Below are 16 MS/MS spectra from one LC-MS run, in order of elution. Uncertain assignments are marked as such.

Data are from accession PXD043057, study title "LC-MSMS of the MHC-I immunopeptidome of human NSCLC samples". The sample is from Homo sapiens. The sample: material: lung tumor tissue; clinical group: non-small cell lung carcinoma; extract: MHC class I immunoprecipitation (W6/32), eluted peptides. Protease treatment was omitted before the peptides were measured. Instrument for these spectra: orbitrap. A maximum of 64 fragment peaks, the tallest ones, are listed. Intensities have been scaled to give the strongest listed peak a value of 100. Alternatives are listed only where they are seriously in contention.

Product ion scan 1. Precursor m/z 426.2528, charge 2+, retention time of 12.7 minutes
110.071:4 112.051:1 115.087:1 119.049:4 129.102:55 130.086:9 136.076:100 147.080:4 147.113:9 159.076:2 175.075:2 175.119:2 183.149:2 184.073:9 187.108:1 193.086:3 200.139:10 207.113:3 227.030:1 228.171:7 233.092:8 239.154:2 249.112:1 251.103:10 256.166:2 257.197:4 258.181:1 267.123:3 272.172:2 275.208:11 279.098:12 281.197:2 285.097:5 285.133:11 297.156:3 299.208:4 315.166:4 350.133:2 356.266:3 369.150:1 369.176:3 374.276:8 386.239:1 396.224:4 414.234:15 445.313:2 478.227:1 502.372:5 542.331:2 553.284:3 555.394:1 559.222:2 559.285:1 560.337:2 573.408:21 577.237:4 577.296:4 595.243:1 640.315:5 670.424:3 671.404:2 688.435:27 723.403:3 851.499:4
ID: no confident match
Precursor neutral mass: 850.491 Da

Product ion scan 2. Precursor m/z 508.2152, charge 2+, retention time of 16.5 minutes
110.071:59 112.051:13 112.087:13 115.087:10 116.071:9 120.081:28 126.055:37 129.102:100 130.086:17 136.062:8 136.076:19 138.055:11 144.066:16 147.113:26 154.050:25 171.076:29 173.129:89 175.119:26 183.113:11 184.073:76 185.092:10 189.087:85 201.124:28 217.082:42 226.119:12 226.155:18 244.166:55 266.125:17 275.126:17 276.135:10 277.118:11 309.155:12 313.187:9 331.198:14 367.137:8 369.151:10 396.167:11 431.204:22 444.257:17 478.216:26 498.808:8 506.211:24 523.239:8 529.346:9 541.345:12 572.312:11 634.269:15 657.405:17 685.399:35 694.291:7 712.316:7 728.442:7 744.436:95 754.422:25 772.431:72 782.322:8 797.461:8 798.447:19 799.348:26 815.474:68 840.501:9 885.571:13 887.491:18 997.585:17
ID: SESGSHHQF
Confidence: probable
Elemental formula: C42H58N14O16
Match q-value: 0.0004
Precursor neutral mass: 1014.416 Da
Order not fixed by the main ion series: S1-E2, G4-H6, H7-F9
Ion assignments:
y3 431.204
y6 712.316
y7 799.348
b2 217.082
y2-18 276.135
y2-17 277.118
y7-17 782.322
a2 189.087
imm(H) 110.071
imm(F) 120.081
Apparently also in the isolation window: TVSRIQSPK, charge 2, m/z 508.30; its peaks: y1 147.113, b2 201.124, y2 244.166, y3 331.198, b4 444.257, b6 685.399, y6 728.442, b7 772.431, y7 815.474

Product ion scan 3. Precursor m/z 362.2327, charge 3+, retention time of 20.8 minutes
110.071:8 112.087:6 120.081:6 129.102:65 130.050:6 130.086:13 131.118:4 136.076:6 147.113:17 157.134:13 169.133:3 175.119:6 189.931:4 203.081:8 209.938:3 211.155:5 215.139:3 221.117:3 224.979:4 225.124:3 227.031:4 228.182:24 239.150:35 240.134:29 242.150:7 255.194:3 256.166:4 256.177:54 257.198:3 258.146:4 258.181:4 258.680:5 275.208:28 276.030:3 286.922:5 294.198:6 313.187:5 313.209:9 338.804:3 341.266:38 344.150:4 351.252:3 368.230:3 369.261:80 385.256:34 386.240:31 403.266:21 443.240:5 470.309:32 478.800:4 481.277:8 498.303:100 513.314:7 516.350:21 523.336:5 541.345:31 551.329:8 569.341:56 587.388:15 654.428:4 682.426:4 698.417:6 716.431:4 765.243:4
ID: RVLEAIQKK
Confidence: confident
Elemental formula: C48H89N15O13
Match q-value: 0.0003
Precursor neutral mass: 1083.676 Da
Order not fixed by the main ion series: R1-V2
Ion assignments:
y1 147.113
y2 275.208
y3 403.266
y4 516.350
y4(2+) 258.680
y5 587.388
y5(2+) 294.198
y6 716.431
b2 256.177
b3 369.261
b4 498.303
b5 569.341
b6 682.426
y1-18 129.102
y1-17 130.086
y2-18 257.198
y2-17 258.181
y3-18 385.256
y3-17 386.240
y6-18 698.417
b2-17 239.150
b2-17(2+) 120.081
b3-18 351.252
b4-17 481.277
b5-18 551.329
a2 228.182
a3 341.266
a4 470.309
a5 541.345
a6 654.428
int IQ 242.150
int AIQ 313.187
imm(R-17) 112.087

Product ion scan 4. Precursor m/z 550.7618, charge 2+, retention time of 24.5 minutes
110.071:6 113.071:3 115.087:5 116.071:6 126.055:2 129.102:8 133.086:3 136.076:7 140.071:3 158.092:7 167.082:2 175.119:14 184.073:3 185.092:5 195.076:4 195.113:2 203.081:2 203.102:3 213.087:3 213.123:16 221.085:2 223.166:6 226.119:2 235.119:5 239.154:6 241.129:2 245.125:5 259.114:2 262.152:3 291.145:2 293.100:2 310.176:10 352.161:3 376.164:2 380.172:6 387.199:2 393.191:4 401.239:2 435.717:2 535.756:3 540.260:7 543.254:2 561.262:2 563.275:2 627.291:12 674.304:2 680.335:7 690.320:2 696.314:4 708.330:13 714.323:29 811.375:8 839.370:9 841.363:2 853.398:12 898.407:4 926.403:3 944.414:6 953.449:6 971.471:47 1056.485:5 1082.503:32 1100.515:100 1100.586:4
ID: ETRSSFMSR
Confidence: confident
Elemental formula: C44H73N15O16S
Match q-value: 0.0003
Precursor neutral mass: 1099.509 Da
Order not fixed by the main ion series: none
Ion assignments:
y1 175.119
y2 262.152
y3 393.191
y4 540.260
y5 627.291
y6 714.323
y7(2+) 435.717
y8 971.471
b3 387.199
b5 561.262
b6 708.330
b7 839.370
b8 926.403
y1-17 158.092
y2-17 245.125
y3-17 376.164
y6-18 696.314
y7-17 853.398
b2-18 213.087
b5-18 543.254
b6-18 690.320
a2 203.102
a6 680.335
a7 811.375
a8 898.407
prec 1100.515

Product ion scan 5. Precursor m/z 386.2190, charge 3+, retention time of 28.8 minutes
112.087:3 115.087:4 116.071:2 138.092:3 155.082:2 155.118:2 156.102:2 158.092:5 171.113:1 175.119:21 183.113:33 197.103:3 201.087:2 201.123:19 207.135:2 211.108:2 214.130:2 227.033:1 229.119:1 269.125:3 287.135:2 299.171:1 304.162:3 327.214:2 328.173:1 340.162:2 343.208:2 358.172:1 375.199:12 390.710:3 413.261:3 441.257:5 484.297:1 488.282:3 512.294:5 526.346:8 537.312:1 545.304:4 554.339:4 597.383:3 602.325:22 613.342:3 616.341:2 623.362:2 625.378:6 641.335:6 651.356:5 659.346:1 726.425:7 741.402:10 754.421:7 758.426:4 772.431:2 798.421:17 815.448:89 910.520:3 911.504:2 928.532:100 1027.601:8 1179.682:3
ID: EVLGRGGLAER
Confidence: confident
Elemental formula: C48H85N17O16
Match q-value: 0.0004
Precursor neutral mass: 1155.635 Da
Order not fixed by the main ion series: none
Ion assignments:
y1 175.119
y2 304.162
y3 375.199
y4 488.282
y5 545.304
y6 602.325
y7 758.426
y8 815.448
y9 928.532
y10 1027.601
b2 229.119
y1-17 158.092
y2-17 287.135
y3-17 358.172
y7-17 741.402
y8-17 798.421
y9-18 910.520
y9-17 911.504
b2-18 211.108
b5-18 537.312
b7-18 651.356
a2 201.123
int LG 171.113
int AE 201.087
int GR 214.130
int GGLA 299.171
int LGR 327.214
int GRGG 328.173
imm(R-17) 112.087

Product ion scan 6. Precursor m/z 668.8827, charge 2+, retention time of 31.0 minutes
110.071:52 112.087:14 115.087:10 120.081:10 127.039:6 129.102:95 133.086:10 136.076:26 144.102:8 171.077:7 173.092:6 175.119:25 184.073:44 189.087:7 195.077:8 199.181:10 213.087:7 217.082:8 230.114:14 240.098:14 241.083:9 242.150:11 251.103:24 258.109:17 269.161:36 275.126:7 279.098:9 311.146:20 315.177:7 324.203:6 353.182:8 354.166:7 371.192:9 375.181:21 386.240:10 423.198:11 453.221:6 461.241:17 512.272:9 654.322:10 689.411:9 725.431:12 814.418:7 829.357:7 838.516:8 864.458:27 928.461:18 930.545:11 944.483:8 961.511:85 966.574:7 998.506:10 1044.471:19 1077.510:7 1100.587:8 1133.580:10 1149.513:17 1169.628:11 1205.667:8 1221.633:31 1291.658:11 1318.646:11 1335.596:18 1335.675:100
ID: QEIQLKEAKHI
Confidence: confident
Elemental formula: C59H101N17O18
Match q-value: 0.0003
Precursor neutral mass: 1335.751 Da
Order not fixed by the main ion series: Q1-E2, K6-K9
Ion assignments:
y2 269.161
y6 725.431
y7 838.516
y8 966.574
b2 258.109
b3 371.192
b10 1205.667
b2-18 240.098
b2-17 241.083
b3-18 353.182
b3-17 354.166
a2 230.114
imm(H) 110.071

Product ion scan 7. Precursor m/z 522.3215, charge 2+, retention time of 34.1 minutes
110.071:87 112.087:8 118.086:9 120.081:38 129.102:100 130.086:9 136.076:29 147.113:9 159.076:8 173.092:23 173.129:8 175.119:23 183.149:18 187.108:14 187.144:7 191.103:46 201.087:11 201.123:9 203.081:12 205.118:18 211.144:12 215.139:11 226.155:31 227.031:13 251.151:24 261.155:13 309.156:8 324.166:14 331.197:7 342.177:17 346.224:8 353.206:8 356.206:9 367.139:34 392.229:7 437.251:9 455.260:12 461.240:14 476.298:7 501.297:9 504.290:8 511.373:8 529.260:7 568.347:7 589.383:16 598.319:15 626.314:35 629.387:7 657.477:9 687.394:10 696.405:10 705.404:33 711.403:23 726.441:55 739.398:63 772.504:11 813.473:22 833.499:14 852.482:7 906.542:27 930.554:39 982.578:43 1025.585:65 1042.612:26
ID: LPKHLLHSV
Confidence: confident
Elemental formula: C49H82N14O11
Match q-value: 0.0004
Precursor neutral mass: 1042.628 Da
Order not fixed by the main ion series: none
Ion assignments:
y1 118.086
y2 205.118
y3 342.177
y4 455.260
y5 568.347
y6 705.404
y6(2+) 353.206
y7 833.499
y8 930.554
b2 211.144
b4 476.298
b5 589.383
y2-18 187.108
y3-18 324.166
y4-18 437.251
y6-18 687.394
a2 183.149
int HLLH 501.297
int PKHLLH 726.441
imm(H) 110.071

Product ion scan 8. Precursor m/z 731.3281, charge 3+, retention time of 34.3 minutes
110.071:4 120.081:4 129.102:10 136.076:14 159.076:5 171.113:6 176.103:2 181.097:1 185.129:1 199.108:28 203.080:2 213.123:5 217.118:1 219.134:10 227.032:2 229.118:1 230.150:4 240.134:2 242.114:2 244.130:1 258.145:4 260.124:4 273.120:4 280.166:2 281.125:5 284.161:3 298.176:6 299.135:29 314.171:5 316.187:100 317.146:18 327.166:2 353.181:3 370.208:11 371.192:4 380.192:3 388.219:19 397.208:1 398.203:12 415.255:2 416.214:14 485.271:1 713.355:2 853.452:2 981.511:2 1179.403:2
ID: YYGYGDYSNQQSGYGKVSR
Confidence: possible
Precursor neutral mass: 2190.962 Da
Ion assignments:
y8 853.452
y9 981.511
a2 299.135
imm(Y) 136.076

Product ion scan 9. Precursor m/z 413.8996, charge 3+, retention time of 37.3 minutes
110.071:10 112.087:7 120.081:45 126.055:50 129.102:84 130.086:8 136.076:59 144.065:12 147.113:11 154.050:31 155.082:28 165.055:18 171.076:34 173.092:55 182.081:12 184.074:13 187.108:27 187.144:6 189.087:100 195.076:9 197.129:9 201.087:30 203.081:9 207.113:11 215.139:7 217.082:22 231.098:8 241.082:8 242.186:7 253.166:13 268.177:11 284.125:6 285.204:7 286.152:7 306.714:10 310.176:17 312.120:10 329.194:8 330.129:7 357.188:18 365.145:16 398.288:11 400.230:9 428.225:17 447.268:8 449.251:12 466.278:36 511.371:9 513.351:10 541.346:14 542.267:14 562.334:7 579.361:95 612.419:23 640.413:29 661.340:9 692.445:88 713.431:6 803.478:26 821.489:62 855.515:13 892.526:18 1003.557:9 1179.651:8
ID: unknown
Precursor neutral mass: 1238.677 Da

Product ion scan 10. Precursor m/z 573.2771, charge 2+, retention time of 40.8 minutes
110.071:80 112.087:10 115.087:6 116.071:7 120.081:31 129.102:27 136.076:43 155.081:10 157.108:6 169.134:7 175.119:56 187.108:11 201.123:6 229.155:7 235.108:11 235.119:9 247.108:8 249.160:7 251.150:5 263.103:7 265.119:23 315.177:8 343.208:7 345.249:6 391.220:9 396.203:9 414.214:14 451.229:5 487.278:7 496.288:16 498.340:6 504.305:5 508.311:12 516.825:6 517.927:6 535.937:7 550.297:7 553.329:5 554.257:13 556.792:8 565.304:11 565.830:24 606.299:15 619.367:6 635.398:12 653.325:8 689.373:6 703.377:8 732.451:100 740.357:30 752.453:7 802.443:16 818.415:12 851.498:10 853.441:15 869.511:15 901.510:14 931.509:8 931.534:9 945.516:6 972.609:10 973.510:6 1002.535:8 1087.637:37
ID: EYLSVTYDR
Confidence: confident
Elemental formula: C51H76N12O18
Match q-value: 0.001
Precursor neutral mass: 1144.540 Da
Order not fixed by the main ion series: E1-Y2, T6-D8
Ion assignments:
y1 175.119
y4 554.257
y5 653.325
y6 740.357
y7 853.441
y1-18 157.108
a2 265.119
imm(R-17) 112.087
imm(Y) 136.076

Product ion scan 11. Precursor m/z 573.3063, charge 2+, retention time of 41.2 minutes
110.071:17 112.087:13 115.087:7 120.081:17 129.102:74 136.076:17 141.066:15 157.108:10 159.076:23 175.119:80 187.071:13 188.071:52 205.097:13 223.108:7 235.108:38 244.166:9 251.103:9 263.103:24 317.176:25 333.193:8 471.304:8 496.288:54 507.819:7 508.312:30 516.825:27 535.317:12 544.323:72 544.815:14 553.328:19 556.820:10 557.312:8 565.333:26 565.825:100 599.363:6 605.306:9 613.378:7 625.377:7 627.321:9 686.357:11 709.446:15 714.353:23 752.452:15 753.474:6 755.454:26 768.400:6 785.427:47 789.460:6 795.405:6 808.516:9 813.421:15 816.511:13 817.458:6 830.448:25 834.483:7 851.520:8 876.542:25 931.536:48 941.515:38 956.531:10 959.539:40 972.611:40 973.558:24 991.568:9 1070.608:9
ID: GEGNIRSVKW
Confidence: probable
Elemental formula: C50H80N16O15
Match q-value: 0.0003
Precursor neutral mass: 1144.598 Da
Order not fixed by the main ion series: G1-E2, G3-R6
Ion assignments:
y1 205.097
y2 333.193
y8 959.539
b2 187.071
b6 627.321
b7 714.353
b8 813.421
b9 941.515
b8-18 795.405
a2 159.076
a7 686.357
a8 785.427
imm(R-17) 112.087

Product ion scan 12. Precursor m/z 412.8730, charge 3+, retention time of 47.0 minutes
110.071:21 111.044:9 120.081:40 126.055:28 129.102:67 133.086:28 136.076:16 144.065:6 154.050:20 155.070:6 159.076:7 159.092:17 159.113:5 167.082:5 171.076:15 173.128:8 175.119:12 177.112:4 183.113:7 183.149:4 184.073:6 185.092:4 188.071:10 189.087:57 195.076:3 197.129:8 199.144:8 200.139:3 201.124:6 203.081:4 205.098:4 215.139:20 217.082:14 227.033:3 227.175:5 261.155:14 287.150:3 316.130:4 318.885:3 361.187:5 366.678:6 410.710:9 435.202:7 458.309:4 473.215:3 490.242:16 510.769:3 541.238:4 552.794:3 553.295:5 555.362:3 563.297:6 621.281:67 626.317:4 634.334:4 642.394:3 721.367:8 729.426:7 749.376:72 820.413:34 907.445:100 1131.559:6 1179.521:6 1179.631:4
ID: SELSAKMREW
Confidence: confident
Elemental formula: C53H85N15O17S
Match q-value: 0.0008
Precursor neutral mass: 1235.597 Da
Order not fixed by the main ion series: S1-E2, R8-E9
Ion assignments:
y1 205.098
y3 490.242
y4 621.281
y5 749.376
y6 820.413
y6(2+) 410.710
y7 907.445
y8(2+) 510.769
b2 217.082
y2-18 316.130
y3-17 473.215
y5-17(2+) 366.678
y9-18 1131.559
a2 189.087
int SA 159.076
int LS-28 173.128
int LS-18 183.113
int AK 200.139
int LS 201.124
imm(W) 159.092

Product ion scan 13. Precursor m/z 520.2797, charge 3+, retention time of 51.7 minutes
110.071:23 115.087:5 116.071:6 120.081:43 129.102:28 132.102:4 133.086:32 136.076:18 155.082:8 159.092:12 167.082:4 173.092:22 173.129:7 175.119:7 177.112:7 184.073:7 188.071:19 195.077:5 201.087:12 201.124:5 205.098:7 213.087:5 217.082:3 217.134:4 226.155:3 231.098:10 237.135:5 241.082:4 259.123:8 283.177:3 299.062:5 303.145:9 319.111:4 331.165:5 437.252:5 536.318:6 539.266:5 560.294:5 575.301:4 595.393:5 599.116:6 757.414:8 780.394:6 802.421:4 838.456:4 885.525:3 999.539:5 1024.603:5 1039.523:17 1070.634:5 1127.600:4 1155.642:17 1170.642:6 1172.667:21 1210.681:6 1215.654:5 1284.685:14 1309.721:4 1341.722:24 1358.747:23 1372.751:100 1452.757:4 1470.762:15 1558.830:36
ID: AEMRIRLEQARW
Confidence: probable
Elemental formula: C67H111N23O18S
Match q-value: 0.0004
Precursor neutral mass: 1557.817 Da
Order not fixed by the main ion series: A1-E2, M3-R6, L7-E8, A10-R11
Ion assignments:
y1 205.098
y4 560.294
y6 802.421
y10 1358.747
b2 201.087
b6 757.414
b8 999.539
b9 1127.600
y9-17 1210.681
y10-17 1341.722
y11-17 1470.762
a2 173.092
prec 1558.830
imm(W) 159.092

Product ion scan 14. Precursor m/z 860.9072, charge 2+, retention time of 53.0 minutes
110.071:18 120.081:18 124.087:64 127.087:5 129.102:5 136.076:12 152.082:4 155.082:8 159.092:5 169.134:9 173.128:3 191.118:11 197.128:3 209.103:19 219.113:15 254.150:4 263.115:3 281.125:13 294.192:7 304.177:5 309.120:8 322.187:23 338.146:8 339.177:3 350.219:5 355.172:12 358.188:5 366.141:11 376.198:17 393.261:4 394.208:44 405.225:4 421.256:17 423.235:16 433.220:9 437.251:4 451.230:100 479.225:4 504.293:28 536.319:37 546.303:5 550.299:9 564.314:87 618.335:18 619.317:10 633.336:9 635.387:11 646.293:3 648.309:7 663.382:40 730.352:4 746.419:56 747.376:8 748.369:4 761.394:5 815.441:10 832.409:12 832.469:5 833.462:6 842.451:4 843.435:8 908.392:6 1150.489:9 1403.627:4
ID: FAVGPVNQFDYQHGAA
Confidence: probable
Elemental formula: C79H109N21O23
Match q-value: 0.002
Precursor neutral mass: 1719.800 Da
Order not fixed by the main ion series: F1-A2, G4-V6, N7-Q8, F9-D10, Y11-Q12, H13-A16
Ion assignments:
y4 355.172
y6 646.293
y8 908.392
y10 1150.489
y13 1403.627
b2 219.113
a2 191.118
imm(H) 110.071
imm(F) 120.081
imm(Y) 136.076

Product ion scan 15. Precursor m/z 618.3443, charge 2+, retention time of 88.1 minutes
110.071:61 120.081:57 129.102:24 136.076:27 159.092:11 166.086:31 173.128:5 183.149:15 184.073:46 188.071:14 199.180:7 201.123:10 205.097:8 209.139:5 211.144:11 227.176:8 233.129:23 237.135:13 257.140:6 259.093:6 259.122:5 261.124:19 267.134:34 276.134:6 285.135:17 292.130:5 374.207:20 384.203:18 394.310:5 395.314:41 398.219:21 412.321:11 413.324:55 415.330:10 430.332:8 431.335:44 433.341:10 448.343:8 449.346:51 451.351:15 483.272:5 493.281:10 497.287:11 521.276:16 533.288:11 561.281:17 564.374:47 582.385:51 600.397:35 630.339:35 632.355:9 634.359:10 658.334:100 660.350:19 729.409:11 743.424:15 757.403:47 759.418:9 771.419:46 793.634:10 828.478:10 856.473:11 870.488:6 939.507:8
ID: PYLFHVVTFL
Confidence: likely
Precursor neutral mass: 1234.674 Da
Ion assignments:
b2 261.124
b3 374.207
b4 521.276
b5 658.334
b6 757.403
b7 856.473
b8-18 939.507
a2 233.129
a4 493.281
a5 630.339
a6 729.409
a7 828.478
int FHV 384.203
int LFH 398.219
int FHVV 483.272
int LFHV 497.287
int YLFH 561.281
imm(H) 110.071
imm(F) 120.081
imm(Y) 136.076

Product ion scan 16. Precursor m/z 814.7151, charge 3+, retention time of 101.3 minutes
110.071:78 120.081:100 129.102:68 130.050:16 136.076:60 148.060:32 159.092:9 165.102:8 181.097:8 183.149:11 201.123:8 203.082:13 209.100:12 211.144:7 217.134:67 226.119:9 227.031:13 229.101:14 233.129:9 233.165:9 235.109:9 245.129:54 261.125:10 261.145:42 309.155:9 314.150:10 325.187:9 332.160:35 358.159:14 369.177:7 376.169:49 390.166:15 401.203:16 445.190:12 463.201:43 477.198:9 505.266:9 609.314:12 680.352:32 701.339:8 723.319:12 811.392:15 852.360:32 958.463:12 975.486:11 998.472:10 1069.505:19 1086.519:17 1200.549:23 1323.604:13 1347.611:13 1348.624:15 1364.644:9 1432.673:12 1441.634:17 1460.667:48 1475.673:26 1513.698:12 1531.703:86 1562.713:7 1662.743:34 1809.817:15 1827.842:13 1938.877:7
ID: MPFSPYEPLNFHAMFQPFLE
Confidence: confident
Elemental formula: C118H160N24O29S2
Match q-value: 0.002
Precursor neutral mass: 2441.123 Da
Order not fixed by the main ion series: M1-P2, P5-Y6, P8-F11, P17-F18
Ion assignments:
y1 148.060
y2 261.145
y4 505.266
b2 229.101
b3 376.169
b4 463.201
b6 723.319
b7 852.360
b11 1323.604
b12 1460.667
b13 1531.703
b14 1662.743
b15 1809.817
y1-18 130.050
b3-18 358.159
b4-18 445.190
b13-18 1513.698
a12 1432.673
int PL-28 183.149
int PL 211.144
int PF-28 217.134
int QP 226.119
int PY-28 233.129
int FS 235.109
int PF 245.129
int PY 261.125
int PFS-18 314.150
int PLN 325.187
int PFS 332.160
int PYE 390.166
int SPYE 477.198
int PLNFH 609.314
int PLNFHA 680.352
imm(H) 110.071
imm(F) 120.081
imm(Y) 136.076